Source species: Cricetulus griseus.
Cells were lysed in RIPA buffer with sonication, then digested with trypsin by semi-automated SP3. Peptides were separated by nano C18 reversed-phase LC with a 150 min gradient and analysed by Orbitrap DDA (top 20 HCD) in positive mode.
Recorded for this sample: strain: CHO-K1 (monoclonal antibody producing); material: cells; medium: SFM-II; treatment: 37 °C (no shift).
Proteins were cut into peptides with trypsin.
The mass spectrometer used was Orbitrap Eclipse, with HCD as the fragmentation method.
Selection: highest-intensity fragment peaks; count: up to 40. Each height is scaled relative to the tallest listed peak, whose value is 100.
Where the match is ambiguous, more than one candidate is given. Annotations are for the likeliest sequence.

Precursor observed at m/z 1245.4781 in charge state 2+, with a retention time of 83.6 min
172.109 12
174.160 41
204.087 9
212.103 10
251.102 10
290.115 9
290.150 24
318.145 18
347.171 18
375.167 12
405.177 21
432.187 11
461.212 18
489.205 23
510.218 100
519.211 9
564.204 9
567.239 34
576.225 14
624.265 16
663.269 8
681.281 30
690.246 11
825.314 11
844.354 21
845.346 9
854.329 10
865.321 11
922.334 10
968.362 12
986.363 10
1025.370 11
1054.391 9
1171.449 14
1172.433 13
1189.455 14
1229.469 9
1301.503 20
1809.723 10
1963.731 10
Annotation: 510.218 -> y5 | 567.239 -> y6 | 624.265 -> y7 | 681.281 -> y8 | 844.354 -> y9 | 1301.503 -> y15 | 1189.455 -> b13 | 663.269 -> y8-H2O | 290.115 -> b3-H2O | 690.246 -> b9-H2O | 1025.370 -> b12-NH3 | 1171.449 -> b13-H2O | 1172.433 -> b13-NH3 | 1229.469 -> b14-NH3 | 1963.731 -> b23-NH3 | 212.103 -> internal-GGP | 251.102 -> internal-SY | 318.145 -> internal-PGY | 375.167 -> internal-GPGY | 405.177 -> internal-PGYS
Suggested sequence: GSYGGGDGGYNGFGGDGGNYGGGPGYSS (0.60)
Precursor neutral mass: 2488.942 Da